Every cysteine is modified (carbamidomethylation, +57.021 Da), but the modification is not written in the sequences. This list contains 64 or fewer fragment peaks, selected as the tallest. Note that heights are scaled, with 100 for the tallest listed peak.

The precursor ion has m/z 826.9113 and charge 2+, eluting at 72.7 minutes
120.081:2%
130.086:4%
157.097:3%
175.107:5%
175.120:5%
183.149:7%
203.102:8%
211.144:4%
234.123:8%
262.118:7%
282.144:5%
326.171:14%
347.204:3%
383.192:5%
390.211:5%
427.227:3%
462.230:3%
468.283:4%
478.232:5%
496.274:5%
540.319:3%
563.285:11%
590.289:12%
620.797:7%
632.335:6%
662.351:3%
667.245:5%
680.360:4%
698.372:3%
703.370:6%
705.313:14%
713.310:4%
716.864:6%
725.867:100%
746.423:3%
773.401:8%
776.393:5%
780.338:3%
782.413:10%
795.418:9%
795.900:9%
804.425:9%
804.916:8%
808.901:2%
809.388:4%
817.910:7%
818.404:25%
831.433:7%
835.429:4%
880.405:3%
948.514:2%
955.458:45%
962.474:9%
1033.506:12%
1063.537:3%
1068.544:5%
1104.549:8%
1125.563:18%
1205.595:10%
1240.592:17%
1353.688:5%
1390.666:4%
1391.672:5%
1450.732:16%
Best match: TTPIDGIHLDAENTR
Confidence: 0.99
Molecular formula: C69H113N21O26; Monoisotopic mass: 1651.8166 Da; Intensity explained: 67%; Bonds covered: 12 of 14; Measured neutral mass: 1651.808 Da; Order taken from the database: A11-E12, N13-T14
Interpreted peaks:
120.081:2% n/a
130.086:4% n/a
157.097:3% n/a
175.107:5% a2
175.120:5% y1
183.149:7% internal PI-CO
203.102:8% b2
211.144:4% internal PI
234.123:8% n/a
262.118:7% n/a
282.144:5% b3-H2O
326.171:14% internal PID
347.204:3% n/a
383.192:5% internal PIDG
390.211:5% y3
427.227:3% n/a
462.230:3% n/a
468.283:4% n/a
478.232:5% y8^2
496.274:5% internal PIDGI
540.319:3% n/a
563.285:11% y10^2
590.289:12% y5
620.797:7% y11^2
632.335:6% n/a
662.351:3% n/a
667.245:5% n/a
680.360:4% b7-H2O
698.372:3% b7
703.370:6% n/a
705.313:14% y6
713.310:4% n/a
716.864:6% y13-H2O^2
725.867:100% y13^2
746.423:3% n/a
773.401:8% n/a
776.393:5% y14^2
780.338:3% n/a
782.413:10% n/a
795.418:9% n/a
795.900:9% n/a
804.425:9% n/a
804.916:8% n/a
808.901:2% n/a
809.388:4% n/a
817.910:7% parent-H2O^2
818.404:25% y7
831.433:7% n/a
835.429:4% b8
880.405:3% n/a
948.514:2% b9
955.458:45% y8
962.474:9% n/a
1033.506:12% n/a
1063.537:3% b10
1068.544:5% y9
1104.549:8% n/a
1125.563:18% y10
1205.595:10% n/a
1240.592:17% y11
1353.688:5% y12
1390.666:4% n/a
1391.672:5% n/a
1450.732:16% y13
Further peaks fit a co-eluting peptide: NFGQTAAMQAGIDTAR (2+, m/z 826.40): b2 262.12, y3 347.20, y4 462.23, y6 632.34, y7 703.37, y8 831.43, y9 962.47, y10 1033.51, y11 1104.55, y12 1205.60, y14 1390.67

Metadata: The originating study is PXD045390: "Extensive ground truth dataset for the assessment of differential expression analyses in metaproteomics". Proteins were digested with trypsin. How were the spectra acquired? On Orbitrap Exploris 480, using HCD.